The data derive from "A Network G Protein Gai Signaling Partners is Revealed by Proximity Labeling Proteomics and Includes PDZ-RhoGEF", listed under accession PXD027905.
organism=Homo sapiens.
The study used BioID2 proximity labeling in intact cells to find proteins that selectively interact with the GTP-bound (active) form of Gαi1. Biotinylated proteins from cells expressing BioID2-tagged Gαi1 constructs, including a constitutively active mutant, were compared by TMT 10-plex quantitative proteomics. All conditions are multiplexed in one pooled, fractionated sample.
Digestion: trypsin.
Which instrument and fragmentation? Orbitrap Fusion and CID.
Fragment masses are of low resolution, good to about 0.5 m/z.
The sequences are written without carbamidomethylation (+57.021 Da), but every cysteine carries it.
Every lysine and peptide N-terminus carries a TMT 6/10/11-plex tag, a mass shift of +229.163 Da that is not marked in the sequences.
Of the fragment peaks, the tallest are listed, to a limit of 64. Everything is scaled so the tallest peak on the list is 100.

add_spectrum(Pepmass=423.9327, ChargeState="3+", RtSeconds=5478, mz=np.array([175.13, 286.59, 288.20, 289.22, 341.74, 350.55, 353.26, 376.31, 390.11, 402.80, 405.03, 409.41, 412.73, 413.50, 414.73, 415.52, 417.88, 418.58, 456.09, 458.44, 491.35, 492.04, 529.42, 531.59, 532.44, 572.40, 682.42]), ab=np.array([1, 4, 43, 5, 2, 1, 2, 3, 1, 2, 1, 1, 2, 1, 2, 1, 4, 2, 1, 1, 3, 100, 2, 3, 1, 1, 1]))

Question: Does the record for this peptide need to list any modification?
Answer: None.

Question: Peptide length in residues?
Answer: It contains 9 residues.

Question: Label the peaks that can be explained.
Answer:
288.20,y2 +IR
492.04,b7(2+)

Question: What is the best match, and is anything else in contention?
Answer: RLSLPADIR (fairly confident, 85%) / anything else (doubtful, 15%)

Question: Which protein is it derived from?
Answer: Cyclin-dependent kinase 16 (CDK16, Q00536), residues 117 to 125 (shared; other genes: 1).

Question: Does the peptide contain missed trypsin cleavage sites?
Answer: 1 left uncut: after R1.

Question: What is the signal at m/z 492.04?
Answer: The signal at m/z 492.04 is annotated b7(2+): the first 7 residues (RLSLPAD), charge 2+.

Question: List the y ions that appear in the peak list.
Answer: y2.